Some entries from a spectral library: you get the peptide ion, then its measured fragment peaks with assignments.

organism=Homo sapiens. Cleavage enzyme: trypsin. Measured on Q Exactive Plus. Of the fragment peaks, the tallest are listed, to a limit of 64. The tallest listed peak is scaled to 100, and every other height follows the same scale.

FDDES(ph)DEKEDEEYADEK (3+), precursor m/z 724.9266
120.081 100 imm(F)
129.102 35 y1-18
130.084 9 y1-17
136.068 22
145.060 6
147.113 11 y1
152.056 20
175.118 8
191.118 5
217.096 21
232.139 15
235.107 21 a2
240.134 10
245.076 8 internal DE
258.144 25 y2-18
263.103 13 b2
272.172 15
276.155 22 y2
347.165 4
359.202 12
373.704 5
378.129 6 b3
391.181 9 y3
462.221 13 y4
515.220 14
586.257 19
625.280 13 y5
675.772 28
746.395 30
840.333 13
906.848 19 y15-98^2
955.355 7
964.358 26 y16-98^2
998.401 10 y8
1046.449 7
1127.438 15 y9
Confidence: 99%